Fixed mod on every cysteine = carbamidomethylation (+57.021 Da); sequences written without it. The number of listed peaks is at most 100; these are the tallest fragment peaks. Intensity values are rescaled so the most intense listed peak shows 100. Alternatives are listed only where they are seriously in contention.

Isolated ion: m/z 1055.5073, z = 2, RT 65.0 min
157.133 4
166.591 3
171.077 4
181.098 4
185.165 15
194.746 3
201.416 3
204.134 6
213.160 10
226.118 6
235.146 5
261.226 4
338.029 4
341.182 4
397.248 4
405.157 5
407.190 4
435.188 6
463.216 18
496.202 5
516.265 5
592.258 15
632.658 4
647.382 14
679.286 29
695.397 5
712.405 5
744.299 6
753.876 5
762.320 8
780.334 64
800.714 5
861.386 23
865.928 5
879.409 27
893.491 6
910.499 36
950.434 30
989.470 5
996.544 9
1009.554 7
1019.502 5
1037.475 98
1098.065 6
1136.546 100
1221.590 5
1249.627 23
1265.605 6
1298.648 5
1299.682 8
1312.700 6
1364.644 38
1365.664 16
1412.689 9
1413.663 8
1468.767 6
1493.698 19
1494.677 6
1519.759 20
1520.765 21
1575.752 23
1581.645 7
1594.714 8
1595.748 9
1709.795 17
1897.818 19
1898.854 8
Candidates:
1. LVSTDTEDIVSAVTSEGSDGK (confidence 99%)
Formula: C86H144N22O39
Monoisotopic mass: 2108.9961 Da
Intensity explained: 62%
Cleavages seen: 15 of 20
Protein's organism: Homo sapiens
Neutral mass: 2109.000 Da
Labelled peaks: 185.165 (a2) | 204.134 (y2) | 213.160 (b2) | 463.216 (y5) | 516.265 (b5) | 592.258 (y6) | 679.286 (y7) | 762.320 (y8-H2O) | 780.334 (y8) | 861.386 (b8) | 879.409 (y9) | 950.434 (y10) | 1037.475 (y11) | 1136.546 (y12) | 1249.627 (y13) | 1364.644 (y14) | 1493.698 (y15) | 1594.714 (y16) | 1709.795 (y17) | 1897.818 (y19)

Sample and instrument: Species of origin: Homo sapiens. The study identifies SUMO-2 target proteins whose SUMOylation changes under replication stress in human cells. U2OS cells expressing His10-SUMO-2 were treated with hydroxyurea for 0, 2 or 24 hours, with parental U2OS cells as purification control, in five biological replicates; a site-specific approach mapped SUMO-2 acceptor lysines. The sample: strain: U2OS; treatment: hydroxyurea; time: 24 h; extract: His10-SUMO-2 conjugate purification (denaturing). Enzyme: trypsin. The data were collected using HCD fragmentation.